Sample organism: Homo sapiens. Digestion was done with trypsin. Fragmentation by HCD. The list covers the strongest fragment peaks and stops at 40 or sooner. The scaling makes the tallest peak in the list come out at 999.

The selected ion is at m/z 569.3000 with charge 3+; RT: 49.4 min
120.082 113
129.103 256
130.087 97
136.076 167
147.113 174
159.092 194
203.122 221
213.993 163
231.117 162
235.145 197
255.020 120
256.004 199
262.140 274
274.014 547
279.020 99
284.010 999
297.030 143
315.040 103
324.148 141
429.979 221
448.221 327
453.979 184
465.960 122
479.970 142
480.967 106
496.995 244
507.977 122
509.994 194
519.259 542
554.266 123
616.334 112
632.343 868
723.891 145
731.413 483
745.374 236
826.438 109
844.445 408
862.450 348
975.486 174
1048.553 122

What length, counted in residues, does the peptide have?
The peptide is 15 residues long.

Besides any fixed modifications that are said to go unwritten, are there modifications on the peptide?
None to report.

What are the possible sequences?
LDKETTGVMVLAWDK
How sure: firm

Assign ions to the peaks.
632.343 y5
519.259 y4
731.413 y6
844.445 b8
862.450 y7
448.221 y3
262.140 y2
129.103 y1-18
745.374 b7
203.122 internal VM-28
159.092 imm(W)
147.113 y1
975.486 b9
231.117 internal VM
826.438 b8-18
130.087 y1-17

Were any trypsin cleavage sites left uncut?
The number of missed sites is 1: after K3.

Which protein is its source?
Pseudouridylate synthase RPUSD4, mitochondrial (RPUSD4, Q96CM3), residues 152 to 166.